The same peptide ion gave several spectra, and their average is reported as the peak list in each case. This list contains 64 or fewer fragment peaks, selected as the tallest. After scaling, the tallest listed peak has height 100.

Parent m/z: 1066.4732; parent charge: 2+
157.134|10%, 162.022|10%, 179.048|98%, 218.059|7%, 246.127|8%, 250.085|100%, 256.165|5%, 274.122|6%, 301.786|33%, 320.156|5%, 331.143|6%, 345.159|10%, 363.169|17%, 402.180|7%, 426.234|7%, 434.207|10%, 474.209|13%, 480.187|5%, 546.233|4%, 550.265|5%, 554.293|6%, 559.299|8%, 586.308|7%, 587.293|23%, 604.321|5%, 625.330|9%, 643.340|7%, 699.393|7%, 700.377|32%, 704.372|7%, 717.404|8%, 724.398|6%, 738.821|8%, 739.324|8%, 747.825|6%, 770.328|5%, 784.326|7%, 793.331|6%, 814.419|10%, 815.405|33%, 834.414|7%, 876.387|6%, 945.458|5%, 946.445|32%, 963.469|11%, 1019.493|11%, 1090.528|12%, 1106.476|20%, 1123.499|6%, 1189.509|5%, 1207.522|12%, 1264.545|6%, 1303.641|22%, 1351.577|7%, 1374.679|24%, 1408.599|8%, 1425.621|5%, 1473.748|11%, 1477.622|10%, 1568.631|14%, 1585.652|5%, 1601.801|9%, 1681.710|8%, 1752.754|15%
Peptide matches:
* QPQHILDMC[+57.0215]TGSGC[+57.0215]IAIAC[+57.0215]: 0.99
Mods: carbamidomethylation on C9, carbamidomethylation on C14 and carbamidomethylation on C19
Molecular formula: C86H142N26O29S4
Share of listed intensity explained: 70%
Backbone bonds with an ion: 10 of 18
From protein: Ribosomal protein uL3 glutamine methyltransferase (prmB, P39199)
Residues: 132-150
Taxon: Escherichia coli
Marked peaks: 250.085 y2, 179.048 y1, 815.405 b7-NH3, 946.445 b8-NH3, 700.377 b6-NH3, 587.293 b5-NH3, 1106.476 b9-NH3, 363.169 y3, 1752.754 b16-NH3, 1568.631 b14-NH3, 474.209 b4-NH3, 1207.522 b10-NH3, 963.469 b8, 434.207 y4, 814.419 b7-H2O, 345.159 y3-H2O, 1681.710 b15-NH3, 717.404 b6, 246.127 int C[+57.0215]I-CO, 1408.599 b13-NH3, 218.059 int GC[+57.0215], 699.393 b6-H2O, 402.180 int GC[+57.0215]IA, 784.326 b14-H2O(2+), 586.308 b5-H2O, 1351.577 b12-NH3, 704.372 int PQHILD, 274.122 int C[+57.0215]I, 1264.545 b11-NH3, 793.331 b14(2+), 1123.499 b9, 331.143 int GC[+57.0215]I, 876.387 b16-H2O(2+), 945.458 b8-H2O, 604.321 b5, 256.165 int AIA, 1585.652 b14, 1425.621 b13

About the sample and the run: Species sampled: Escherichia coli. Method used for fragmentation: HCD.